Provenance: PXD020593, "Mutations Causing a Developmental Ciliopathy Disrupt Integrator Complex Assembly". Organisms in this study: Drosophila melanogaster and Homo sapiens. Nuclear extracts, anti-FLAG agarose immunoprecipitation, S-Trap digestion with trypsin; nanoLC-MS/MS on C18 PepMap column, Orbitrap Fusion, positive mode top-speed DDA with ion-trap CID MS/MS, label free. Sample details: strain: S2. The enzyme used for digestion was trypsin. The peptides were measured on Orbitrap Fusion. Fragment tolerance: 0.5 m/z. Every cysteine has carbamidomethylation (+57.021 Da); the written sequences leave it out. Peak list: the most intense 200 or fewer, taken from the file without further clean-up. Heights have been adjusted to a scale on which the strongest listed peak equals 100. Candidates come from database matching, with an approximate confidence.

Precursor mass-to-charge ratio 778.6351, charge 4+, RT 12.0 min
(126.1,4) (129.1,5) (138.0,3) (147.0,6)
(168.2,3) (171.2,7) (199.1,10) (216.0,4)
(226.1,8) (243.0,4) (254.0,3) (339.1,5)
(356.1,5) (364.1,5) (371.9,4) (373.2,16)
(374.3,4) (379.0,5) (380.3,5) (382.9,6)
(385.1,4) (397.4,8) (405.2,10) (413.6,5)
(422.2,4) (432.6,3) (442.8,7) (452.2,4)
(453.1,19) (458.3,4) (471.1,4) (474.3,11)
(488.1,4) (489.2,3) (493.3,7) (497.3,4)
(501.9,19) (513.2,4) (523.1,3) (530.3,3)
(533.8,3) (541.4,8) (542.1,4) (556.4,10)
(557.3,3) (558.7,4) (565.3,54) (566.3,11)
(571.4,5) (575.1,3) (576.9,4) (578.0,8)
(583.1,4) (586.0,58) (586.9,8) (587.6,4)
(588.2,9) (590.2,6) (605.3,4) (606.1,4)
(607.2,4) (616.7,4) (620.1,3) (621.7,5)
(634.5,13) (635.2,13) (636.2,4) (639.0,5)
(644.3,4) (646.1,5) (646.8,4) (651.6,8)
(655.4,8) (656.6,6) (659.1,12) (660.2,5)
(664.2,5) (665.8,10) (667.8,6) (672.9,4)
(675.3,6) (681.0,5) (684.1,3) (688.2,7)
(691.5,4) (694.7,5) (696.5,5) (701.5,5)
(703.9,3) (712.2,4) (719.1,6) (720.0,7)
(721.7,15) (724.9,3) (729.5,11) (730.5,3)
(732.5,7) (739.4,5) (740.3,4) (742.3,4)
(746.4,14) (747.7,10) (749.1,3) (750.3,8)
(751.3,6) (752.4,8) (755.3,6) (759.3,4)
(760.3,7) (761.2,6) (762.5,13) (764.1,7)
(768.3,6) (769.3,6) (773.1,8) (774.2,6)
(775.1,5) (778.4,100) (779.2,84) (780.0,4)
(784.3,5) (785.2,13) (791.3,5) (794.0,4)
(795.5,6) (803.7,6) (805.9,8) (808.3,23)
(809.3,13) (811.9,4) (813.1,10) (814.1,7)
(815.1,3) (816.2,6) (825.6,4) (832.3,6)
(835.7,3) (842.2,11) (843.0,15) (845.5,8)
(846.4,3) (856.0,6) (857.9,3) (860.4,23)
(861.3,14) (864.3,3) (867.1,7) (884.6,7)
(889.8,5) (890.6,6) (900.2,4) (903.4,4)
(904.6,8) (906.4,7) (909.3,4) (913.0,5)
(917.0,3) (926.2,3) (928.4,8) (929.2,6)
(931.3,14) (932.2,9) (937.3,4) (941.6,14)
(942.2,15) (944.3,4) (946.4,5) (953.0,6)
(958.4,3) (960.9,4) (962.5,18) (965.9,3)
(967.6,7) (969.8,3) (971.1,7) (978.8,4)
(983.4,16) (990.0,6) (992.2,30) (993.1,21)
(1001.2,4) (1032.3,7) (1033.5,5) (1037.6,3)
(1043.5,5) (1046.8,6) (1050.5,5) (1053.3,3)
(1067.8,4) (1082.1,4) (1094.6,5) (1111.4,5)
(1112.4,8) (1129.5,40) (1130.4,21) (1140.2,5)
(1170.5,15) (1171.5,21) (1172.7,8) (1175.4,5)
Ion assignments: b11^2+ 586.0, y11^2+ or a5 565.3, y11 1129.5, b21^2+ 992.2, b7 808.3, y8 860.4, y11 isotope 1130.4, b9^2+ 501.9, b8^2+ 453.1, y3 373.2, b11 or b25^2+ 1170.5, y9 931.3, y8 isotope 861.3, b20^2+ 941.6, b7 isotope 809.3, b12^2+ 634.5, y8-H2O or b27^3+ 842.2, y4 474.3, y9 isotope 932.2, y5 588.2, b18^2+ 884.6, y10 1032.3, b17^2+ 856.0, y10 isotope 1033.5, y3 isotope 374.3, b2 243.0
Possible sequences:
- NKPRPSQPPPAPPSN[+0.9840]GSGGGTPTASNANTPTR [80%]
- N[+0.9840]KPRPSQPPPAPPSNGSGGGTPTASNANTPTR [5%]